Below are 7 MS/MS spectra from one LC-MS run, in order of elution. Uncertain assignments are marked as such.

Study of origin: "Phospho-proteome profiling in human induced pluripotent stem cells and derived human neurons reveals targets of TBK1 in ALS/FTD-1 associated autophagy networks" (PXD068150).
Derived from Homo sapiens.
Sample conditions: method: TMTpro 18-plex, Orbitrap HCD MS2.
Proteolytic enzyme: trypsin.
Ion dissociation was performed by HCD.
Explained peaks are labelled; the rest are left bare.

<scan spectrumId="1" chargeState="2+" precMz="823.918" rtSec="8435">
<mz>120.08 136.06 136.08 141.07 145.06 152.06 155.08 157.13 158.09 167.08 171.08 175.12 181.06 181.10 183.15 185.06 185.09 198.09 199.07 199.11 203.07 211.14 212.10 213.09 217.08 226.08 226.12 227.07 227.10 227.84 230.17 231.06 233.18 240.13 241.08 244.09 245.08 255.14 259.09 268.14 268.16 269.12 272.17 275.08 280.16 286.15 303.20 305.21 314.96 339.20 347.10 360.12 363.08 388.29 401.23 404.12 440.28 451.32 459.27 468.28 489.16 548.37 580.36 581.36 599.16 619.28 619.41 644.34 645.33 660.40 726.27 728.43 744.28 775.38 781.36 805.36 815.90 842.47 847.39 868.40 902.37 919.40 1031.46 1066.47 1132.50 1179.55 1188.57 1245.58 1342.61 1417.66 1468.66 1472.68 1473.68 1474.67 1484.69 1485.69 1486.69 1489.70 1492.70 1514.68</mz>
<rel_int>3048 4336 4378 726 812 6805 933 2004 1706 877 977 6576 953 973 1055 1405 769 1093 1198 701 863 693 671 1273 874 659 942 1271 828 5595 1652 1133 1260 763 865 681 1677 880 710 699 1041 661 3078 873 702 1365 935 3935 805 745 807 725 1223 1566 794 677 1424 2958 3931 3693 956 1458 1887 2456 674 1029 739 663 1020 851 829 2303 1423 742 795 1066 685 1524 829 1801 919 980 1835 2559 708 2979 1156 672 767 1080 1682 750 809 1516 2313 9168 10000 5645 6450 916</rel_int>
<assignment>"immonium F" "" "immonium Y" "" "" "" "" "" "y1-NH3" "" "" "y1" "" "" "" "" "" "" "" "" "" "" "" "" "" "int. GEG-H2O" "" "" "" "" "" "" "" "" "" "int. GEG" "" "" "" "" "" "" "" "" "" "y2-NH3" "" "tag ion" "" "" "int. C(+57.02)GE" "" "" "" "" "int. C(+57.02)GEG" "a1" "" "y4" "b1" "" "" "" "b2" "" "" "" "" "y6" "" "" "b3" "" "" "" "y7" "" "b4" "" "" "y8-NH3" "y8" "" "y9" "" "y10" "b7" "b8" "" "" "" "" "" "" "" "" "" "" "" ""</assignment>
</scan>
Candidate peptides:
- (+304.21)-YLFNC(+57.02)GEGVQR: 0.99
Chemical formula: C66[13C]7H112N18[15N]2O21S; Protein match: Zinc phosphodiesterase ELAC protein 2 (ELAC2, Q9BQ52); Location: 83-93; Species: Homo sapiens

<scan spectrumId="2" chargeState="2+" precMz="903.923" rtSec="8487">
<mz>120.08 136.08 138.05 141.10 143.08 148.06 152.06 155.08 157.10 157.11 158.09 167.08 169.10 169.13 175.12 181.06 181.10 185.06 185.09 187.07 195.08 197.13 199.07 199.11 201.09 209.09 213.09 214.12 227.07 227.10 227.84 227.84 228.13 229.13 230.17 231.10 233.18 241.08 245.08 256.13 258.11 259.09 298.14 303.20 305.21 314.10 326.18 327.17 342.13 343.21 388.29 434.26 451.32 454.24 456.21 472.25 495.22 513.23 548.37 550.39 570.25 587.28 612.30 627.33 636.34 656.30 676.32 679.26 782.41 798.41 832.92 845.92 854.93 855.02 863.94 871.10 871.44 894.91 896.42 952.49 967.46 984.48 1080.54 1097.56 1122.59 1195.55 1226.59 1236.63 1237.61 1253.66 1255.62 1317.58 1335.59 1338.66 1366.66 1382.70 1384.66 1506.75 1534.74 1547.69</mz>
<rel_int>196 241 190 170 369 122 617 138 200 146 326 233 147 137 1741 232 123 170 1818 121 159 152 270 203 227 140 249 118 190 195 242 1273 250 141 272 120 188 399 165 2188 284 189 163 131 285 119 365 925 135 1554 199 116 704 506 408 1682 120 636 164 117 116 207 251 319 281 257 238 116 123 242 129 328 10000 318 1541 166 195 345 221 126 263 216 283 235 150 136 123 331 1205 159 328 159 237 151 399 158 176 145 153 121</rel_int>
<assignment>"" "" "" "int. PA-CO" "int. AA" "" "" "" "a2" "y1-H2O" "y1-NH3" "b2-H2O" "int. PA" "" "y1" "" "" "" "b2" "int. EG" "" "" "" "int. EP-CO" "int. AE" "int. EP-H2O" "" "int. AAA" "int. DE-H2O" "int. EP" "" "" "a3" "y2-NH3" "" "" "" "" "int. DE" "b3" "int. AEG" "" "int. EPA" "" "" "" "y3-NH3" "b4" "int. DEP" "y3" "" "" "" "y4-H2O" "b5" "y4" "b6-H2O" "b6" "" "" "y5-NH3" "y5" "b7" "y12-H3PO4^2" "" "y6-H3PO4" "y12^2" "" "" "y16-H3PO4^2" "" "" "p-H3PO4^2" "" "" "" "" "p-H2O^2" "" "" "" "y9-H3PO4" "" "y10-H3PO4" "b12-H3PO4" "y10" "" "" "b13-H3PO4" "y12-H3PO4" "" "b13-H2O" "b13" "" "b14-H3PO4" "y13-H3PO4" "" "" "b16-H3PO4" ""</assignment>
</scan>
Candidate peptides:
- (+42.01)-AAAAEGVLATRS(+79.97)DEPAR: 0.65
- (+42.01)-AAAAEGVLAT(+79.97)RSDEPAR: 0.30
Protein match: Biogenesis of lysosome-related organelles complex 1 subunit 2 (BLOC1S2, Q6QNY1); Location: 2-18; Species: Homo sapiens

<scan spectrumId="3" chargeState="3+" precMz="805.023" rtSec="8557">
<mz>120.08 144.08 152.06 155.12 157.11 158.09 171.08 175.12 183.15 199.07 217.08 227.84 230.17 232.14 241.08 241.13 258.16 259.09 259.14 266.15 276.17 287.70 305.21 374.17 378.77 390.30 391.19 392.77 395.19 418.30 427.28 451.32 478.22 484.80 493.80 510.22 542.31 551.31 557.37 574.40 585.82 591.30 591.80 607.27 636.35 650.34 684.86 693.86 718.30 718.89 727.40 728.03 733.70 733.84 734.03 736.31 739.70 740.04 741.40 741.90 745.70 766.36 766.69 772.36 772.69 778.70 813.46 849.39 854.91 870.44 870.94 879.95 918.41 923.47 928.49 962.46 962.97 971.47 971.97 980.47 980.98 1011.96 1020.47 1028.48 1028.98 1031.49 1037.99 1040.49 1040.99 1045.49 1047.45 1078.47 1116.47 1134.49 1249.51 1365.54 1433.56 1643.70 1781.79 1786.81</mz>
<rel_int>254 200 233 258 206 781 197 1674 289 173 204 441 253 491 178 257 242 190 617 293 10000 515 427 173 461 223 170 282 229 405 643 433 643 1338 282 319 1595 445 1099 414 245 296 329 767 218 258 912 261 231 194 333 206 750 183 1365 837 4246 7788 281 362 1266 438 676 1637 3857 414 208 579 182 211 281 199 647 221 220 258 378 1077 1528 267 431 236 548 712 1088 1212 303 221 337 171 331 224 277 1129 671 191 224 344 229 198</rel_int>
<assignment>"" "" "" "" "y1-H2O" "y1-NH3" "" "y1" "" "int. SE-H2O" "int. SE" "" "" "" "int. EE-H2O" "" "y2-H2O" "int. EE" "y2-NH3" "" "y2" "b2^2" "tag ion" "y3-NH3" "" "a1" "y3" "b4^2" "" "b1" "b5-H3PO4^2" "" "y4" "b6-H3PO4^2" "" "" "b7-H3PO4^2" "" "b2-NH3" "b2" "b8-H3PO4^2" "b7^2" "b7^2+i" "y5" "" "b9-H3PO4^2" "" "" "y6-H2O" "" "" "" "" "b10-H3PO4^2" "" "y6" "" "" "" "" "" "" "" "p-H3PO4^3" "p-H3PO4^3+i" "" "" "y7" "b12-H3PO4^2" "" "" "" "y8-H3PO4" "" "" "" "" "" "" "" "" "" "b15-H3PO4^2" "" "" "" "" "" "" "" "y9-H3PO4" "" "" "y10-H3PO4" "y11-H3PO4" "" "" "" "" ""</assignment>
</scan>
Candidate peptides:
- (+304.21)-LRPIS(+79.97)DDSES(+79.97)IEESDTR: 0.99
Chemical formula: C86[13C]7H156N24[15N]2O44P2; Protein match: Centromere protein U (CENPU, Q71F23); Location: 132-148; Species: Homo sapiens

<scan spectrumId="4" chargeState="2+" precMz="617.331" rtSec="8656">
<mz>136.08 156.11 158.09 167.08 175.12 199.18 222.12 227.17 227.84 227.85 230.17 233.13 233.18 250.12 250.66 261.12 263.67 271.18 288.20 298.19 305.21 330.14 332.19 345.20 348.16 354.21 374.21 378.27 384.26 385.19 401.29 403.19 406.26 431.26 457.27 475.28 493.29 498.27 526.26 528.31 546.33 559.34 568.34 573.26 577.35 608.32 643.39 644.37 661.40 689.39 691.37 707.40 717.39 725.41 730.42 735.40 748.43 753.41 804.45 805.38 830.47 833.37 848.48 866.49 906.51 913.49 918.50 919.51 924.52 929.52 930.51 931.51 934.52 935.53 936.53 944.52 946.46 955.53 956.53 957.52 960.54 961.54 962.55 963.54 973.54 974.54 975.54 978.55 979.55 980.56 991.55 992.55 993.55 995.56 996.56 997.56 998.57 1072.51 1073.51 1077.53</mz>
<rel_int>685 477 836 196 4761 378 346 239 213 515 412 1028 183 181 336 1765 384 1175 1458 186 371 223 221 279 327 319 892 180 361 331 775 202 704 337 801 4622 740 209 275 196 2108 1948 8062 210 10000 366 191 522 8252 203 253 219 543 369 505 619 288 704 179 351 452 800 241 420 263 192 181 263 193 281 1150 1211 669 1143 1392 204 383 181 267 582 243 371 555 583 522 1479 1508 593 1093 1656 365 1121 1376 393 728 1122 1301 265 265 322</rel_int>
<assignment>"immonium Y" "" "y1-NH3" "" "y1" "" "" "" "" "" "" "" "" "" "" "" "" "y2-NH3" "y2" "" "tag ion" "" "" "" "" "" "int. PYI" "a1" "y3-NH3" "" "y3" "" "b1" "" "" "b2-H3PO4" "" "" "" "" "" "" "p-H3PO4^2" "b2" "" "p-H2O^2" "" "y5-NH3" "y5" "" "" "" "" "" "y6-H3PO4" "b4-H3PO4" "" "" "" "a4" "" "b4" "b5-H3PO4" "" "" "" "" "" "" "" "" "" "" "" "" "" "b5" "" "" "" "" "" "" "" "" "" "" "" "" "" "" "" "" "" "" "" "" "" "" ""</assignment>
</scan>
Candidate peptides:
- (+304.21)-TS(+79.97)PYILR: 0.99
Chemical formula: C47[13C]7H90N11[15N]2O17P; Protein match: Centromere protein F (CENPF, P49454); Location: 2997-3003; Species: Homo sapiens

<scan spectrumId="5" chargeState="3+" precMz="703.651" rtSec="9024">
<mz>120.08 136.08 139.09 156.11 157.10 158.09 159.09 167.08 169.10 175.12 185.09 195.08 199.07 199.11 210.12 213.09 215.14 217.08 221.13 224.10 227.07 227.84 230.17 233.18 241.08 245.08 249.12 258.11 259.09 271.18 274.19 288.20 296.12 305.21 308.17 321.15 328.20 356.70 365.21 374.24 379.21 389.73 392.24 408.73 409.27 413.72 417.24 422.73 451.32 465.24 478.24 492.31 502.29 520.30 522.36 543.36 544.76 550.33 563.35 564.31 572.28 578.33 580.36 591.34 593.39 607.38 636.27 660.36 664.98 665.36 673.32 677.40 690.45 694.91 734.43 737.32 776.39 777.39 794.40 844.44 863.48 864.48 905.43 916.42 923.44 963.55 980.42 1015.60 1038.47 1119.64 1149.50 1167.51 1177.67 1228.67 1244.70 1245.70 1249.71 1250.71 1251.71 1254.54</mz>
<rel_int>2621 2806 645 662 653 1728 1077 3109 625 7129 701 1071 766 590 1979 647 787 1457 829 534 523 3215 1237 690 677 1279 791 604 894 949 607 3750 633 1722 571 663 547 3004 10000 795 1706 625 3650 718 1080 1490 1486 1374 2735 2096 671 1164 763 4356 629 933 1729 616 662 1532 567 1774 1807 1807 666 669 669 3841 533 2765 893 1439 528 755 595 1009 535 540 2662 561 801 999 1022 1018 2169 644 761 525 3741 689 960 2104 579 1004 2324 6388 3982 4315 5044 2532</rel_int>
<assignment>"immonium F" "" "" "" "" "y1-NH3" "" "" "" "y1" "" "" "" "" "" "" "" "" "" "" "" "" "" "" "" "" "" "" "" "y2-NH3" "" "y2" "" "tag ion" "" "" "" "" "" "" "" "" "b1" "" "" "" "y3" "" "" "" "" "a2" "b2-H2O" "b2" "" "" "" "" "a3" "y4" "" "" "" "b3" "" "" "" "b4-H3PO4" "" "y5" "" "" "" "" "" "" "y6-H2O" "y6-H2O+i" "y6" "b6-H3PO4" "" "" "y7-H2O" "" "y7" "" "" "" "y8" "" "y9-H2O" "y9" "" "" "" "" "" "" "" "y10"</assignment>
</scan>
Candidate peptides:
- (+304.21)-SQAS(+79.97)PSEDEETFELR: 0.99
Chemical formula: C79[13C]7H135N20[15N]2O37P; Protein match: BTB/POZ domain-containing adapter for CUL3-mediated RhoA degradation protein 2 (TNFAIP1, Q13829); Location: 275-289; Species: Homo sapiens

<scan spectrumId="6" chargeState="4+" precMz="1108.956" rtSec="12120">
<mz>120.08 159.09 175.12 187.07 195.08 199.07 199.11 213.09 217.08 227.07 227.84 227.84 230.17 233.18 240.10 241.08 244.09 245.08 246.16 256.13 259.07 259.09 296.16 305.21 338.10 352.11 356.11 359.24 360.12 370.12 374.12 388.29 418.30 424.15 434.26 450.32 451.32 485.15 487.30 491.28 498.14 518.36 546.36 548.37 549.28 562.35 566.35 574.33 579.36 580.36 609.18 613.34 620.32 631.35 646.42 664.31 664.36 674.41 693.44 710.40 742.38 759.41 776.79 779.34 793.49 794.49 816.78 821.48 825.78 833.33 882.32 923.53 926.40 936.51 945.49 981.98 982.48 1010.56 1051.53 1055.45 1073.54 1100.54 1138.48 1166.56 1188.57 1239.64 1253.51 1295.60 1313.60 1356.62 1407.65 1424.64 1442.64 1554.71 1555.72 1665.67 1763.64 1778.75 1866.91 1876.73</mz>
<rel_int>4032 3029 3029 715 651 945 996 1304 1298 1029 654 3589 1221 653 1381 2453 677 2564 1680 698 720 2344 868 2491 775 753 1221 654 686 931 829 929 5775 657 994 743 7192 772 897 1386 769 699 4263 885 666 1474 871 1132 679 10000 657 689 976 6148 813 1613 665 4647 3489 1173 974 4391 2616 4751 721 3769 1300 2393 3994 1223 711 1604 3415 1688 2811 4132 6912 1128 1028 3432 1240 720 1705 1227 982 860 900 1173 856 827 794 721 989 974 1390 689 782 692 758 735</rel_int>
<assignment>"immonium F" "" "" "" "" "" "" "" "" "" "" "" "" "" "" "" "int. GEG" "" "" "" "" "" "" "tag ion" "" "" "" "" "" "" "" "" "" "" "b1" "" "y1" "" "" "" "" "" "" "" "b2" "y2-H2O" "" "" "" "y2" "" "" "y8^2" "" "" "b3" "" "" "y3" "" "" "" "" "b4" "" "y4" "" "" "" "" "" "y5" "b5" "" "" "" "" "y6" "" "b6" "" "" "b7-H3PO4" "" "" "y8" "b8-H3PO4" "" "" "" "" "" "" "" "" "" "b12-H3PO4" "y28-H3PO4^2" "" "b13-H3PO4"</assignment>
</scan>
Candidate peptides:
- (+304.21)-EDDDFET(+79.97)DS(+79.97)DDLIEM(+15.99)TGEGVDEQQDNSETIEK(+304.21): 0.98
Chemical formula: C162[13C]14H274N38[15N]4O84P2S; Protein match: Chromodomain-helicase-DNA-binding protein 2 (CHD2, O14647); Location: 234-265; Species: Homo sapiens

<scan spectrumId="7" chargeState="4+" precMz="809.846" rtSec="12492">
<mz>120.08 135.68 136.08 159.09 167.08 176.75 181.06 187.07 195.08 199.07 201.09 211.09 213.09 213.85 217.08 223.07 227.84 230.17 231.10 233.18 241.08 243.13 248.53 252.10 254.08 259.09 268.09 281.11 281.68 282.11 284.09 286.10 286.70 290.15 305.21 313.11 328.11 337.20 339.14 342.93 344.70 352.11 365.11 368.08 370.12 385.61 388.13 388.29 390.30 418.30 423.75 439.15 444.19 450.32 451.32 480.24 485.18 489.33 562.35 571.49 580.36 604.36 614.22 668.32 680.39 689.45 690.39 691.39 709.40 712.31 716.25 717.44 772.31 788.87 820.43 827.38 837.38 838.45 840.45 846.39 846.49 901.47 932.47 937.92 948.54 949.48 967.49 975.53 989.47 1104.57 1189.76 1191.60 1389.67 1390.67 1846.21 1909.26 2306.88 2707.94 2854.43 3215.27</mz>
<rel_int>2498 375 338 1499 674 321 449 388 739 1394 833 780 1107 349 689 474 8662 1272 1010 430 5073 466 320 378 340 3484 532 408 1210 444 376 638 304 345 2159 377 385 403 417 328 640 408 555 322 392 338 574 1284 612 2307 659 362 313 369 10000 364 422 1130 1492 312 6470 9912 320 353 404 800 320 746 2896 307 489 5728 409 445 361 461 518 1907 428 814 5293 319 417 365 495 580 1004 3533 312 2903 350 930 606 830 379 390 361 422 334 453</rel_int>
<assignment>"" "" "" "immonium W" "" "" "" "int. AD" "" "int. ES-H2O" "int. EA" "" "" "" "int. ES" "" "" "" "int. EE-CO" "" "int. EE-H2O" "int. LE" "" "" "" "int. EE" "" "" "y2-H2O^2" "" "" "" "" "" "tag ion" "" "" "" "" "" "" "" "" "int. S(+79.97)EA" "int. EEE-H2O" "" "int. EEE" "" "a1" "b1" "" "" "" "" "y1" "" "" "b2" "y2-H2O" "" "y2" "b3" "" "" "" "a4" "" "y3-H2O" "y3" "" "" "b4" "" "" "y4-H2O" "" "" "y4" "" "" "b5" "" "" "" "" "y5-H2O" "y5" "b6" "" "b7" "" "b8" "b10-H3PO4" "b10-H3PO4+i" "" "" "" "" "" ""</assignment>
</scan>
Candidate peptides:
- (+304.21)-LADLEEESES(+79.97)WDNS(+79.97)EAEEEEK(+304.21): 0.95
Chemical formula: C117[13C]14H202N26[15N]4O60P2; Protein match: Folliculin (FLCN, Q8NFG4); Location: 289-309; Species: Homo sapiens